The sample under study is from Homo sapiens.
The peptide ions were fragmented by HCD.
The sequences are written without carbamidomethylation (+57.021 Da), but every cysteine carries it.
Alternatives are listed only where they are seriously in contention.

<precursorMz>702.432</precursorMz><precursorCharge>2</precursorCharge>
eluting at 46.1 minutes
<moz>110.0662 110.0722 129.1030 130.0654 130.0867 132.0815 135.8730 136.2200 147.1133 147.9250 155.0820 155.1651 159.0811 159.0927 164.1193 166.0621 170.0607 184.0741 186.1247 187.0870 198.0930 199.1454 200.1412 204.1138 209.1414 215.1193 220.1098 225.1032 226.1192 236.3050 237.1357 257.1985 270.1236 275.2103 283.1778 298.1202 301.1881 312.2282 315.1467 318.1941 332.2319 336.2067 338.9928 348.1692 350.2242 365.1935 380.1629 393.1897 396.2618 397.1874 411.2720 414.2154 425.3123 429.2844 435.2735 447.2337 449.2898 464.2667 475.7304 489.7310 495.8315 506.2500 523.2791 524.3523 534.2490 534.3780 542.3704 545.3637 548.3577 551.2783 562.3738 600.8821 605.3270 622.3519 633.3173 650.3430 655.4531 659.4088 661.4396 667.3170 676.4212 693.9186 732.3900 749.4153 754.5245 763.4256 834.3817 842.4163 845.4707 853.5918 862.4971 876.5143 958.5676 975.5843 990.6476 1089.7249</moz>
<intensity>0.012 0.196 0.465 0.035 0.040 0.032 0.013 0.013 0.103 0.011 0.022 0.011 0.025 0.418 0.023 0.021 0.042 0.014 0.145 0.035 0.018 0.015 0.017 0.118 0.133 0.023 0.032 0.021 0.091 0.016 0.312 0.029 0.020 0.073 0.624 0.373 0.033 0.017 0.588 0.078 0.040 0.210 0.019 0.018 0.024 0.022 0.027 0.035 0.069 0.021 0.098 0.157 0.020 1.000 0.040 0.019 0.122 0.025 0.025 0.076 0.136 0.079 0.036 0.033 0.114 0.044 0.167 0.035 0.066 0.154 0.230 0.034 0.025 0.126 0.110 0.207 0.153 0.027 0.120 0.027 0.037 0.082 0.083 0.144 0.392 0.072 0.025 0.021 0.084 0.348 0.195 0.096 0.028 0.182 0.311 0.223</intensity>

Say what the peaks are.
mz,ion
147.1133,y1
275.2103,y2
332.2319,y3
429.2844,y4
542.3704,y5
655.4531,y6
754.5245,y7
853.5918,y8
990.6476,y9
495.8315,y9²⁺
1089.7249,y10
545.3637,y10²⁺
315.1467,b2
414.2154,b3
551.2783,b4
650.3430,b5
749.4153,b6
862.4971,b7
975.5843,b8
129.1030,y1-H2O
130.0867,y1-NH3
257.1985,y2-H2O
411.2720,y4-H2O
600.8821,y11-NH3²⁺
298.1202,b2-NH3
397.1874,b3-NH3
534.2490,b4-NH3
633.3173,b5-NH3
732.3900,b6-NH3
845.4707,b7-NH3
958.5676,b8-NH3
523.2791,a4
622.3519,a5
693.9186,precursor-NH3²⁺
155.0820,PG internal
186.1247,GK internal
199.1454,VV internal
209.1414,VH-CO internal
237.1357,VH internal
283.1778,PGK internal
312.2282,VVL internal
336.2067,VHV internal
365.1935,QVH internal
396.2618,LPGK internal
425.3123,VVLL internal
435.2735,VHVV internal
449.2898,HVVL internal
464.2667,QVHV internal
110.0722,imm. H
159.0927,imm. W

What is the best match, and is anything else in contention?
WQVHVVLLPGKK
Conf.: secure, 99%
Close rivals: nothing close